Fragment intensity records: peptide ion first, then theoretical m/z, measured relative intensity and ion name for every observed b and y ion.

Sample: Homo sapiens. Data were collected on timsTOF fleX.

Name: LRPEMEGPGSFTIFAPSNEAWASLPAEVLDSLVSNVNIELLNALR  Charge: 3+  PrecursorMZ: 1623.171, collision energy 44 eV
699.451 39 y6
828.494 15 y7
1055.621 95 y9
1295.126 100 b24^2
1355.764 49 y12
1617.854 77 y30^2

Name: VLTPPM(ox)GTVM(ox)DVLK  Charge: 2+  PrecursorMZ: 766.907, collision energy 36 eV
260.197 65 y2
314.207 72 b3
720.396 40 y6
878.465 11 y8
912.486 42 b9
1025.501 38 y9
1122.553 36 y10
1219.606 100 y11
1320.654 55 y12
1433.738 40 y13

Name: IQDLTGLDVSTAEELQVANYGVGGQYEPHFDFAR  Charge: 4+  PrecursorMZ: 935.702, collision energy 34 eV
357.177 63 b3
470.261 76 b4
571.309 62 b5
628.330 13 b6
683.812 100 y11^2
712.323 92 y12^2
741.414 24 b7
790.368 63 y14^2
871.900 43 y15^2
889.432 52 y7
928.921 57 y16^2
955.509 56 b9
964.440 54 y17^2
1013.974 91 y18^2
1042.542 46 b10
1199.067 86 y21^2
1472.712 27 b14

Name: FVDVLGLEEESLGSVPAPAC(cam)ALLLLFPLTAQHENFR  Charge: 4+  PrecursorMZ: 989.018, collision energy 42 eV
247.144 5 b2
322.187 16 y2
362.171 31 b3
461.239 18 b4
501.741 27 y8^2
565.273 20 y4
574.324 46 b5
606.810 36 y10^2
631.345 8 b6
680.344 10 y11^2
702.332 34 y5
736.886 16 y12^2
744.429 28 b7
793.428 32 y13^2
830.390 8 y6
873.472 4 b8
901.427 47 y7
906.512 46 y15^2
942.031 8 y16^2
1002.475 11 y8
1002.514 16 b9
1022.046 31 y17^2
1057.564 15 y18^2
1106.091 19 y19^2
1115.559 19 y9
1131.557 18 b10
1141.609 12 y20^2
1190.136 100 y21^2
1212.612 28 y10
1218.589 29 b11
1239.670 25 y22^2
1283.186 34 y23^2
1311.697 9 y24^2
1331.673 13 b12
1359.680 26 y11
1368.239 21 y25^2
1388.694 19 b13
1475.726 4 b14
1574.795 4 b15
1585.849 5 y13

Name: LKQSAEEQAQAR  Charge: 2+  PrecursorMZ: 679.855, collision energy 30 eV
528.314 92 b5
573.310 84 y5
831.396 41 y7
989.465 71 y9
1117.523 100 y10

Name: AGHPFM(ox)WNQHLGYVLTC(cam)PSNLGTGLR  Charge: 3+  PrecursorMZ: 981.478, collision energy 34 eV
778.349 54 b13^2
827.883 56 b14^2
884.425 89 b15^2
914.505 52 y9
934.949 85 b16^2
1014.964 73 b17^2
1074.536 48 y10
1175.584 28 y11
1288.668 100 y12
1339.154 22 y23^2
1607.821 47 y15

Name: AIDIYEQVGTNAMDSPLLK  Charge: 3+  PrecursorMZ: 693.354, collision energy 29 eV
300.155 69 b3
557.366 35 y5
576.303 61 b5
672.393 100 y6
687.358 90 y13^2
705.345 37 b6
803.433 48 y7
833.404 40 b7
833.411 31 y15^2
874.470 60 y8
932.472 76 b8
988.513 53 y9
1090.542 37 b10
1146.582 15 y11
1204.584 37 b11

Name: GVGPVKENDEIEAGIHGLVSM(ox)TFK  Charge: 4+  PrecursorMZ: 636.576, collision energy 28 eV
513.249 48 b10^2
518.268 45 y9^2
542.264 36 y4
603.321 16 y11^2
629.296 31 y5
638.840 76 y12^2
703.361 56 y13^2
728.365 33 y6
759.903 100 y14^2
781.420 13 b8
824.424 44 y15^2
896.447 22 b9
938.959 42 y17^2
1025.490 7 b10
1035.529 26 y9

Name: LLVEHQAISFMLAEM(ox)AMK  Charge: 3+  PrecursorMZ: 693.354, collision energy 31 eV
396.224 67 b7^2
405.198 67 y7^2
496.226 33 y4
496.282 83 b9^2
544.253 78 y9^2
569.816 100 b10^2
587.769 22 y10^2
592.345 28 b5
625.268 80 y5
635.337 20 b11^2
691.879 53 b12^2
696.305 91 y6
720.404 65 b6
791.441 45 b7
809.390 72 y7
812.388 41 y14^2
876.910 56 y15^2
904.525 37 b8
926.444 68 y16^2
940.430 41 y8
966.475 46 b17^2
982.986 72 y17^2
991.557 80 b9
1087.498 39 y9
1138.625 42 b10
1174.531 16 y10
1269.666 15 b11
1358.652 35 y12
1582.830 21 b14

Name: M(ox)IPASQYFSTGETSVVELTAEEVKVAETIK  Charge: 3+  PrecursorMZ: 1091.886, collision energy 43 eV
261.127 35 b2
358.180 39 b3
490.287 49 y4
561.324 46 y5
807.371 41 b7
829.964 23 y15^2
954.439 21 b8
1016.599 16 y9
1160.610 30 y22^2
1234.144 100 y23^2

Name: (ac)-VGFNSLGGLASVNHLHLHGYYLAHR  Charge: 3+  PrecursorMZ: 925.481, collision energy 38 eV
440.227 76 y7^2
690.370 58 y11^2
698.354 64 b14^2
717.357 36 b7
822.426 100 y6
879.447 48 y7
887.462 85 b9
948.497 52 b18^2
1001.032 87 y17^2
1016.506 68 y8
1045.531 16 b11
1058.540 51 b20^2
1129.590 9 y9
1140.071 79 b21^2
1144.600 29 b12

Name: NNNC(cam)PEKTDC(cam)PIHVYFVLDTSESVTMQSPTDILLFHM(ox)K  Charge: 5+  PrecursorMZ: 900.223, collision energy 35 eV
503.167 29 b4
788.897 24 y13^2
839.421 80 y14^2
840.367 7 b14^2
888.955 57 y15^2
921.898 46 b15^2
932.471 100 y16^2
995.433 41 b16^2
996.992 53 y17^2
1040.508 74 y18^2
1044.967 58 b17^2
1091.032 57 y19^2
1101.509 41 b18^2
1148.545 42 y20^2
1159.022 39 b19^2
1205.087 27 y21^2
1209.546 29 b20^2
1317.584 31 b22^2
1361.100 36 b23^2

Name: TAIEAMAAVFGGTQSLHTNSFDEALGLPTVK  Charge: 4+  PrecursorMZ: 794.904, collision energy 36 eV
415.219 89 b4
444.282 61 y4
464.279 31 y9^2
486.256 83 b5
614.387 46 y6
617.296 100 b6
688.333 70 b7
727.471 27 y7
746.388 46 y14^2
759.371 62 b8
798.508 73 y8
858.439 45 b9
927.551 56 y9
979.005 100 y18^2
1005.507 14 b10
1029.529 59 y19^2
1042.578 31 y10
1058.039 32 y20^2
1086.550 45 y21^2
1160.084 87 y22^2
1190.050 97 b23^2